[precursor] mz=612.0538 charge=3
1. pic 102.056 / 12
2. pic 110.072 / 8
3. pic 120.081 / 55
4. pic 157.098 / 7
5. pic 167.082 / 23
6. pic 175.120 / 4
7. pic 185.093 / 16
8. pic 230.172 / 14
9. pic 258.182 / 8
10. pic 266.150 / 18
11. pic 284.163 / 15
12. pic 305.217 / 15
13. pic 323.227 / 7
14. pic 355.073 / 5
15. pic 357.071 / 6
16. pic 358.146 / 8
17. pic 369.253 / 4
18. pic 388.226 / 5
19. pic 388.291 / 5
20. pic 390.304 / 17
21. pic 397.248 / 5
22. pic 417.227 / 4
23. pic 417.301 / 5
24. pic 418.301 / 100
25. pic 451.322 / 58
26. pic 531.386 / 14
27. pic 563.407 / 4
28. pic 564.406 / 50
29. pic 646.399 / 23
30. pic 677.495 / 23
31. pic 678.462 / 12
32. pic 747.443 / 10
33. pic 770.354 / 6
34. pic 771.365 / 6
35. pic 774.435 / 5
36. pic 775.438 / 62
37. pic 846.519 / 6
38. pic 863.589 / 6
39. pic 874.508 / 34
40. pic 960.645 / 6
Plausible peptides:
1) [+304.2071]-LPMEVPSVILK[+304.2071] | confident
Mods: a TMTpro tag on the N-terminus and a TMTpro tag on K11
Chemical formula: C73[13C]14H150N14[15N]4O21S
Share of listed intensity explained: 73%
Protein's organism: Mus musculus
Precursor neutral mass: 1833.140 Da
Residues the ladder does not order: P2-M3, S7-V8
Interpreted peaks: 451.322 [y1]; 564.406 [y2]; 677.495 [y3]; 863.589 [y5]; 960.645 [y6]; 418.301 [b1]; 646.399 [b3]; 775.438 [b4]; 874.508 [b5]; 390.304 [a1]; 747.443 [a4]; 157.098 [internal PS-CO]; 167.082 [internal PS-H2O]; 185.093 [internal PS]; 266.150 [internal VPS-H2O]; 284.163 [internal VPS]; 358.146 [internal PME]; 397.248 [internal PSVI]; 102.056 [E immonium]; 305.217 [intact tag]

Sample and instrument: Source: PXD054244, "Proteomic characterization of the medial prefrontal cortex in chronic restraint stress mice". Origin (species): Mus musculus. Experimental condition: material: medial prefrontal cortex. The protease here was trypsin. The instrument used was Orbitrap Fusion Lumos.